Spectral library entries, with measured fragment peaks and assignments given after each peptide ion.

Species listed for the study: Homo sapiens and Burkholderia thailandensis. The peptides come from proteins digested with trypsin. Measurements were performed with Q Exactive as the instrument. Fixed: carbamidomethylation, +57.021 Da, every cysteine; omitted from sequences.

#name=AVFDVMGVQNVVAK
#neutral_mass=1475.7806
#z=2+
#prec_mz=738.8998
Peak m/z | Relative intensity | annotation
120.081 | 46 | immonium F
120.090 | 2 | 
129.103 | 5 | y1-H2O
130.086 | 4 | y1-NH3
143.118 | 58 | a2
147.113 | 10 | y1
171.113 | 62 | b2
187.108 | 3 | internal DV-CO
197.165 | 3 | 
200.140 | 3 | y2-H2O
201.123 | 2 | y2-NH3
203.121 | 4 | internal VM-CO
214.119 | 2 | internal NV
215.102 | 3 | internal DV
218.150 | 23 | y2
225.159 | 6 | 
231.116 | 4 | internal VM
235.108 | 5 | internal FD-CO
243.109 | 4 | internal QN
247.145 | 2 | internal VF
263.102 | 30 | internal FD
273.159 | 4 | 
286.140 | 9 | 
288.138 | 2 | internal VMG
302.154 | 3 | 
313.186 | 3 | internal NVV
316.164 | 2 | 
317.218 | 21 | y3
318.182 | 6 | b3
325.152 | 2 | 
334.177 | 8 | 
341.053 | 6 | 
342.177 | 9 | internal VQN
346.142 | 2 | internal DVM
359.063 | 3 | 
362.171 | 35 | internal VFD
385.208 | 8 | 
387.204 | 4 | internal VMGV
388.190 | 2 | 
399.202 | 5 | internal GVQN
403.164 | 3 | internal DVMG
405.214 | 3 | a4
415.200 | 3 | b4-H2O
416.211 | 3 | 
416.287 | 7 | y4
424.221 | 3 | 
433.208 | 53 | b4
441.245 | 5 | internal VQNV
443.100 | 2 | 
453.246 | 3 | 
461.242 | 3 | internal VFDV
466.228 | 5 | 
470.268 | 2 | 
471.224 | 5 | 
473.261 | 5 | y9^2
481.244 | 5 | 
486.273 | 2 | 
487.258 | 5 | 
493.208 | 2 | internal FDVM
498.265 | 7 | 
502.235 | 2 | 
504.284 | 13 | a5
514.266 | 3 | b5-H2O
516.245 | 3 | 
530.329 | 13 | y5
532.278 | 17 | b5
546.236 | 2 | 
564.248 | 5 | 
570.295 | 2 | 
580.306 | 4 | y11^2
584.283 | 2 | 
597.332 | 4 | 
601.310 | 3 | 
612.281 | 5 | 
618.295 | 2 | 
625.180 | 20 | 
629.308 | 11 | 
635.320 | 2 | a6
640.376 | 3 | 
641.367 | 7 | y6-NH3
651.345 | 3 | 
658.388 | 25 | y6
663.318 | 2 | b6
664.316 | 2 | 
668.370 | 3 | 
711.345 | 3 | 
720.335 | 4 | b7
728.370 | 5 | 
757.456 | 13 | y7
782.392 | 2 | 
799.418 | 3 | 
814.479 | 100 | y8
819.411 | 3 | b8
843.408 | 3 | 
945.520 | 96 | y9
1044.589 | 20 | y10
1159.612 | 23 | y11
1161.586 | 2 | 
1289.669 | 3 | 
1306.680 | 13 | y12
Certainty: 99%

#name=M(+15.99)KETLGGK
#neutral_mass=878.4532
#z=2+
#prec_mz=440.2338
Peak m/z | Relative intensity | annotation
101.071 | 3 | 
101.108 | 4 | immonium K
110.072 | 9 | 
116.071 | 2 | 
128.071 | 2 | 
129.102 | 94 | y1-H2O
130.086 | 19 | y1-NH3
136.076 | 2 | 
139.024 | 2 | 
139.086 | 9 | 
141.102 | 10 | 
147.113 | 28 | y1
165.102 | 4 | 
167.081 | 9 | 
167.118 | 3 | 
175.119 | 5 | 
184.108 | 13 | 
185.114 | 3 | 
186.124 | 10 | y2-H2O
187.108 | 3 | y2-NH3
187.144 | 4 | 
193.097 | 3 | 
195.113 | 11 | 
204.134 | 22 | y2
212.139 | 37 | b2-CH4SO
221.996 | 2 | 
240.135 | 3 | 
259.111 | 3 | b2-NH3
261.156 | 49 | y3
268.128 | 5 | 
276.137 | 16 | b2
284.009 | 3 | 
284.154 | 3 | 
296.125 | 4 | 
341.184 | 6 | b3-CH4SO
348.189 | 3 | 
357.195 | 14 | 
358.206 | 4 | y7-NH3^2
365.193 | 14 | 
366.716 | 9 | y7^2
371.708 | 4 | 
374.241 | 20 | y4
376.704 | 3 | 
377.203 | 4 | 
379.164 | 4 | 
385.707 | 9 | 
391.209 | 9 | 
394.723 | 7 | 
398.712 | 3 | 
399.225 | 4 | 
399.723 | 30 | 
399.775 | 4 | 
405.179 | 10 | b3
407.187 | 4 | 
407.731 | 3 | 
408.235 | 78 | precursor-CH4SO^2
410.702 | 3 | 
417.679 | 4 | 
422.713 | 3 | 
430.237 | 2 | 
431.229 | 10 | precursor-H2O^2
431.722 | 20 | precursor-NH3^2
432.215 | 8 | 
457.278 | 3 | y5-H2O
458.229 | 2 | 
475.288 | 43 | y5
506.228 | 6 | b4
555.313 | 5 | b5-CH4SO
586.320 | 24 | y6-H2O
604.330 | 100 | y6
614.311 | 5 | 
619.313 | 5 | b5
620.307 | 3 | 
642.309 | 8 | 
669.352 | 4 | 
713.378 | 7 | 
717.400 | 3 | 
718.399 | 3 | 
732.428 | 23 | y7
742.407 | 9 | 
Certainty: 99%

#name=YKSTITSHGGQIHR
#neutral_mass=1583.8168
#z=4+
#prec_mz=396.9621
Peak m/z | Relative intensity | annotation
101.072 | 3 | immonium Q
104.053 | 3 | 
110.072 | 38 | immonium H
112.087 | 2 | immonium R-NH3
116.071 | 16 | 
119.050 | 6 | 
120.081 | 3 | 
129.102 | 100 | 
130.087 | 3 | 
131.082 | 9 | 
136.076 | 65 | immonium Y
141.102 | 3 | 
143.082 | 14 | 
143.118 | 6 | 
147.044 | 3 | 
147.113 | 3 | 
156.593 | 3 | y2^2
158.093 | 3 | y1-NH3
159.076 | 4 | 
161.092 | 16 | internal ST-CO
167.093 | 2 | internal HG-CO
169.133 | 2 | 
171.077 | 4 | internal ST-H2O
171.112 | 5 | 
175.119 | 30 | y1
187.144 | 17 | internal TI-CO
189.087 | 13 | internal ST
195.088 | 4 | internal HG
197.104 | 2 | internal SH-CO
197.129 | 3 | internal TI-H2O
202.107 | 4 | 
215.139 | 5 | internal TI
225.099 | 9 | internal SH
247.144 | 6 | 
256.165 | 2 | 
268.652 | 2 | y4-NH3^2
268.812 | 3 | y7^3
275.139 | 6 | b2-NH3
283.171 | 5 | 
284.162 | 6 | 
292.165 | 7 | b2
297.823 | 2 | y8^3
312.178 | 18 | y2
326.145 | 4 | internal TSH
331.506 | 2 | y9^3
334.184 | 4 | y6^2
339.649 | 2 | 
345.178 | 2 | 
351.693 | 3 | 
351.936 | 3 | 
352.189 | 4 | 
356.447 | 2 | 
369.531 | 3 | 
372.701 | 2 | 
380.171 | 2 | 
387.710 | 2 | 
388.202 | 3 | 
392.704 | 3 | precursor-NH3^4
402.715 | 34 | y7^2
409.200 | 2 | 
419.706 | 3 | 
425.261 | 7 | y3
425.892 | 4 | 
426.221 | 3 | 
428.712 | 3 | 
437.224 | 3 | y8-H2O^2
441.202 | 3 | 
446.231 | 15 | y8^2
448.221 | 2 | 
469.251 | 2 | 
473.722 | 6 | 
474.230 | 5 | 
474.925 | 5 | 
475.251 | 2 | 
480.243 | 4 | b4
487.754 | 3 | y9-H2O^2
488.245 | 8 | b9^2
493.249 | 3 | 
496.755 | 42 | y9^2
505.725 | 4 | 
506.225 | 7 | 
508.247 | 2 | b10-NH3^2
509.743 | 3 | 
530.300 | 3 | 
544.289 | 2 | y10-H2O^2
544.790 | 4 | y10-NH3^2
553.297 | 24 | y10^2
603.818 | 7 | y11^2
604.323 | 7 | y11^2 isotope
610.339 | 8 | y5
624.307 | 4 | 
647.338 | 5 | y12^2
647.834 | 5 | y12^2 isotope
650.328 | 2 | y6-NH3
662.309 | 4 | 
667.362 | 41 | y6
680.302 | 6 | 
804.426 | 7 | y7
891.449 | 6 | y8
992.498 | 4 | y9
Certainty: 99%

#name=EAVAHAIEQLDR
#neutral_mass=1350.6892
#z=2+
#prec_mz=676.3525
Peak m/z | Relative intensity | annotation
101.072 | 2 | immonium Q
102.056 | 5 | a1
104.904 | 2 | 
110.072 | 38 | immonium H
116.071 | 3 | 
120.081 | 3 | 
129.066 | 4 | 
129.102 | 5 | 
136.076 | 4 | 
143.118 | 3 | internal AV-CO
151.780 | 2 | 
155.082 | 2 | 
156.076 | 2 | 
158.093 | 2 | y1-NH3
171.113 | 3 | internal AV
173.092 | 11 | a2
175.119 | 41 | y1
181.108 | 10 | internal AH-CO
183.077 | 7 | b2-H2O
185.129 | 2 | internal AI
185.165 | 5 | 
196.145 | 5 | 
197.129 | 5 | 
201.087 | 40 | b2
209.103 | 33 | internal AH
212.104 | 3 | 
214.121 | 2 | 
214.156 | 7 | 
224.139 | 3 | 
254.151 | 8 | 
272.125 | 3 | 
280.141 | 8 | internal AHA
282.145 | 15 | b3-H2O
290.145 | 5 | y2
293.127 | 2 | 
300.155 | 32 | b3
300.502 | 2 | 
308.172 | 5 | internal VAH
339.168 | 2 | 
353.186 | 2 | b4-H2O
371.192 | 7 | b4
392.192 | 5 | 
403.230 | 2 | y3
433.241 | 2 | 
438.205 | 3 | 
443.228 | 2 | 
462.245 | 10 | 
463.233 | 4 | 
480.260 | 17 | a5
482.255 | 3 | y8-H2O^2
490.240 | 12 | b5-H2O
491.259 | 68 | y8^2
508.251 | 21 | b5
526.777 | 31 | y9^2
531.286 | 17 | y4
551.290 | 3 | a6
561.279 | 6 | b6-H2O
576.313 | 16 | y10^2
579.288 | 16 | b6
611.833 | 8 | y11^2
612.237 | 2 | 
612.330 | 10 | y11^2 isotope
624.311 | 6 | 
643.308 | 2 | y5-NH3
658.840 | 3 | 
660.332 | 28 | y5
667.346 | 67 | precursor-H2O^2
668.341 | 7 | 
670.345 | 6 | 
670.681 | 7 | 
674.363 | 3 | b7-H2O
680.857 | 6 | 
681.357 | 7 | 
692.366 | 10 | b7
693.382 | 4 | 
730.385 | 5 | 
773.415 | 54 | y6
807.403 | 3 | 
821.409 | 4 | b8
826.436 | 2 | y7-H2O
827.413 | 4 | 
835.933 | 12 | 
836.436 | 15 | 
844.453 | 100 | y7
893.441 | 3 | 
893.948 | 6 | 
949.479 | 3 | b9
964.491 | 2 | y8-NH3
981.514 | 54 | y8
1052.547 | 33 | y9
1062.561 | 3 | b10
1091.475 | 3 | 
1177.597 | 3 | 
1178.584 | 3 | 
Certainty: 99%

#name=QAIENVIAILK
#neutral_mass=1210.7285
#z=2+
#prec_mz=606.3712
Peak m/z | Relative intensity | annotation
101.071 | 15 | a1
102.055 | 15 | immonium E
105.070 | 4 | 
120.081 | 5 | 
127.087 | 3 | 
129.102 | 46 | y1-H2O
130.086 | 18 | y1-NH3
147.113 | 44 | y1
154.098 | 14 | 
155.082 | 31 | 
157.134 | 5 | internal AI-CO
172.108 | 35 | a2
182.093 | 28 | b2-H2O
183.077 | 18 | b2-NH3
185.129 | 8 | internal AI
187.145 | 6 | 
199.181 | 5 | 
200.103 | 43 | b2
213.160 | 3 | internal VI
214.120 | 4 | internal NV
215.139 | 12 | internal IE-CO
226.083 | 5 | internal EN-H2O
229.118 | 4 | 
242.186 | 11 | y2-H2O
243.134 | 21 | internal IE
244.093 | 10 | internal EN
257.198 | 4 | 
260.197 | 45 | y2
260.222 | 3 | 
268.166 | 23 | 
275.208 | 15 | 
284.197 | 3 | internal VIA
295.179 | 8 | b3-H2O
296.160 | 25 | b3-NH3
298.213 | 8 | internal IAI
299.703 | 3 | 
313.187 | 21 | b3
325.152 | 3 | internal ENV-H2O
327.205 | 6 | internal NVI
342.202 | 9 | 
343.163 | 6 | internal ENV
357.178 | 7 | internal IEN
365.249 | 4 | 
370.067 | 3 | 
373.281 | 20 | y3
375.712 | 5 | 
388.292 | 10 | 
397.282 | 4 | internal VIAI
398.241 | 12 | internal NVIA
411.230 | 9 | 
411.297 | 3 | internal IAIL
424.218 | 8 | b4-H2O
425.207 | 5 | b4-NH3
444.318 | 43 | y4
455.288 | 3 | 
456.246 | 5 | internal IENV
470.787 | 3 | 
472.312 | 3 | 
487.176 | 4 | 
487.361 | 9 | 
494.227 | 4 | 
509.272 | 6 | 
510.262 | 5 | 
511.326 | 5 | 
527.283 | 12 | 
538.259 | 10 | b5-H2O
539.251 | 7 | b5-NH3
551.751 | 4 | 
557.402 | 32 | y5
569.325 | 3 | 
597.366 | 100 | precursor-H2O^2
598.385 | 3 | 
600.154 | 3 | 
616.403 | 17 | 
623.341 | 7 | 
637.332 | 14 | b6-H2O
638.317 | 28 | b6-NH3
640.366 | 12 | 
656.471 | 20 | y6
729.486 | 28 | 
736.427 | 4 | 
750.417 | 15 | b7-H2O
751.408 | 9 | 
753.468 | 6 | 
770.514 | 39 | y7
821.453 | 32 | b8-H2O
842.574 | 5 | 
881.544 | 10 | y8-H2O
899.557 | 56 | y8
910.525 | 8 | 
911.326 | 4 | 
929.319 | 3 | 
934.537 | 20 | b9-H2O
943.613 | 4 | 
956.329 | 3 | 
1012.448 | 3 | 
1012.641 | 32 | y9
1047.610 | 5 | 
1083.676 | 7 | y10
1084.676 | 7 | y10 isotope
Certainty: 99%